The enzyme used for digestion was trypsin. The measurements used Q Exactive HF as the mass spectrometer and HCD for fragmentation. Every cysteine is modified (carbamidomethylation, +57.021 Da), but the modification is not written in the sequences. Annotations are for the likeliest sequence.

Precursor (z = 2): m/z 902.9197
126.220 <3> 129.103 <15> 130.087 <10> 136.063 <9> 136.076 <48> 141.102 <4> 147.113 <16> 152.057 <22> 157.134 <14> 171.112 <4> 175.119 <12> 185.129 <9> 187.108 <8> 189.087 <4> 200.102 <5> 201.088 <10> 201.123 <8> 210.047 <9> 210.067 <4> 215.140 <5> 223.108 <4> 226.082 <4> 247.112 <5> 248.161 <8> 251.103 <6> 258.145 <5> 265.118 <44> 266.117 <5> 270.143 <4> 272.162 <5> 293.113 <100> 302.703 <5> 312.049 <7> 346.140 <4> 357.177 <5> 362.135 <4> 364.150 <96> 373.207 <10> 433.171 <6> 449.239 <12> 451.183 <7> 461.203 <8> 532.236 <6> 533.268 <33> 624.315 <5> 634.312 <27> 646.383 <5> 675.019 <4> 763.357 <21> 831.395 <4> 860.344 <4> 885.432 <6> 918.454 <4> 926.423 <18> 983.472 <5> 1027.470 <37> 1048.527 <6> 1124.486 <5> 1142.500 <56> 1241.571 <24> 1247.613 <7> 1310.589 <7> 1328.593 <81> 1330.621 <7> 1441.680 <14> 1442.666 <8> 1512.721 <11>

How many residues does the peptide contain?
Length: 16 residues.

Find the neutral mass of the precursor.
The expression (m/z − 1.00728) × 2 evaluates to 1803.825 Da.

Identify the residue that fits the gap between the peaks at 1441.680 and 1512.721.
The gap equals 71.041 and corresponds to alanine (A), which has a residue mass of 71.037.

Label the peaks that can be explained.
immonium Y (136.076), int(AI-CO) (157.134), y1+ (175.119), int(AI) (185.129), int(SV) (187.108), int(EA) (201.088), int(IS) (201.123), a2+ (265.118), int(AIS) (272.162), b2+ (293.113), b3-H2O+ (346.140), b3+ (364.150), y5+ (533.268), y6+ (634.312), y7+ (763.357), y8+ (926.423), y9+ (1027.470), y10-H2O+ (1124.486), y10+ (1142.500), y11+ (1241.571), y12-H2O+ (1310.589), y12+ (1328.593), y13+ (1441.680), y14+ (1512.721)

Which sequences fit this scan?
YEAISVDTYETPSSSR (0.99)

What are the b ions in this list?
b2 and b3.

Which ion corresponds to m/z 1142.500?
m/z 1142.500 is labelled y10+, which refers to the last 10 residues (DTYETPSSSR), charge 1+.